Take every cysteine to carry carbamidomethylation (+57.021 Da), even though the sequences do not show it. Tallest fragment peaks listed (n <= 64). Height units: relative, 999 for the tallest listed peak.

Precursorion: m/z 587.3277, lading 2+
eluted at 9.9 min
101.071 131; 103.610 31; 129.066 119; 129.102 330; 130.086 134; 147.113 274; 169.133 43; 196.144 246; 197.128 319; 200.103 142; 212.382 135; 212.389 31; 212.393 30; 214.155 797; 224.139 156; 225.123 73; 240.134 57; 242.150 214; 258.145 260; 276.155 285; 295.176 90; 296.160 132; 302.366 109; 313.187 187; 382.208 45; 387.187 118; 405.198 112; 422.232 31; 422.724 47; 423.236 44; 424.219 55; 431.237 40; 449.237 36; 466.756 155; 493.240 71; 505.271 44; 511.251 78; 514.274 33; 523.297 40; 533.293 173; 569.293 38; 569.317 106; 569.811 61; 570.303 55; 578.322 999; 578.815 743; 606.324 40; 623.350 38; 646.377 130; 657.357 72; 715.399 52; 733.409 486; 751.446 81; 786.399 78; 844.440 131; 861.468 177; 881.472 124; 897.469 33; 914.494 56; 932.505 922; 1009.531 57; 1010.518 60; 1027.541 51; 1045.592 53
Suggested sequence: QIAQSLKEEK
Estimated confidence: secure
Also possible: none found
Modifications: none; Mass error: +0.6 ppm; Share of listed intensity explained: 83%; Backbone bonds with an ion: 9 of 9
Peaks accounted for:
* 101.071 = a1
* 129.102 = y1-H2O
* 130.086 = y1-NH3
* 147.113 = y1
* 200.103 = int(AQ)
* 214.155 = a2
* 224.139 = b2-H2O
* 225.123 = b2-NH3
* 242.150 = b2
* 258.145 = y2-H2O
* 276.155 = y2
* 295.176 = b3-H2O
* 296.160 = b3-NH3
* 313.187 = b3
* 387.187 = y3-H2O
* 405.198 = y3
* 422.232 = y7-H2O^2+
* 422.724 = y7-NH3^2+
* 423.236 = b4-H2O
* 424.219 = b4-NH3
* 431.237 = y7^2+
* 466.756 = y8^2+
* 505.271 = b9-H2O^2+
* 511.251 = b5-NH3
* 514.274 = b9^2+
* 523.297 = y9^2+
* 533.293 = y4
* 578.322 = precursor-H2O^2+
* 578.815 = precursor-NH3^2+
* 623.350 = b6-H2O
* 646.377 = y5
* 715.399 = y6-H2O
* 733.409 = y6
* 751.446 = b7-H2O
* 844.440 = y7-NH3
* 861.468 = y7
* 881.472 = b8-NH3
* 914.494 = y8-H2O
* 932.505 = y8
* 1009.531 = b9-H2O
* 1010.518 = b9-NH3
* 1027.541 = b9
* 1045.592 = y9

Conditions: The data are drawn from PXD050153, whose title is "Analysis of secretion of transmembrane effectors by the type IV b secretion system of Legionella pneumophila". Organism: Legionella pneumophila. The protease used was trypsin. Note that the data were acquired on Q Exactive with HCD fragmentation.